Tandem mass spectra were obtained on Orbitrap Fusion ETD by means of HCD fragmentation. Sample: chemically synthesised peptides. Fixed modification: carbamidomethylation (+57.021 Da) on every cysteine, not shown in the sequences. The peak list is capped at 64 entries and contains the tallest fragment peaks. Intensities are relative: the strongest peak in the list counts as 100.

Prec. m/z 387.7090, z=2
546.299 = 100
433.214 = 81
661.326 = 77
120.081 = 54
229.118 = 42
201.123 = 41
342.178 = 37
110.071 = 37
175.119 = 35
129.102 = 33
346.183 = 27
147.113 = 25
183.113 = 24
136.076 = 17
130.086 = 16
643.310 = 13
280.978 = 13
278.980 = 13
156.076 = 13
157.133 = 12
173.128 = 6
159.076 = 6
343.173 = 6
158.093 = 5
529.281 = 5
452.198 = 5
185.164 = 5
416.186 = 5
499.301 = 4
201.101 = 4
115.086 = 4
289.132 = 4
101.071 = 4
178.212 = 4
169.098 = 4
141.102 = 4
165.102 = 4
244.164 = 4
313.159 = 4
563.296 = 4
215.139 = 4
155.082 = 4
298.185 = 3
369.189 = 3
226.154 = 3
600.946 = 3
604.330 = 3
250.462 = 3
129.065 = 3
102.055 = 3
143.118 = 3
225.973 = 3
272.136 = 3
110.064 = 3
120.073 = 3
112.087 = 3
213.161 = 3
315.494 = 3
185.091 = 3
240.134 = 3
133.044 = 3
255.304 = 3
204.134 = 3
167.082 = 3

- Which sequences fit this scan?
  LDLSGNR 0.99

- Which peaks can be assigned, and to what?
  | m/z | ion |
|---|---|
| 175.119 | y1 |
| 346.183 | y3 |
| 433.214 | y4 |
| 546.299 | y5 |
| 661.326 | y6 |
| 229.118 | b2 |
| 158.093 | y1-NH3 |
| 272.136 | y2-NH3 |
| 416.186 | y4-NH3 |
| 643.310 | y6-H2O |
| 201.123 | a2 |
| 112.087 | immonium R-NH3 |

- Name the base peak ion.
  The m/z 546.299 peak is y5, meaning the last 5 residues (LSGNR), charge 1+.

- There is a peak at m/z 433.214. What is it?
  The peak at m/z 433.214 belongs to y4, i.e. the last 4 residues (SGNR), charge 1+.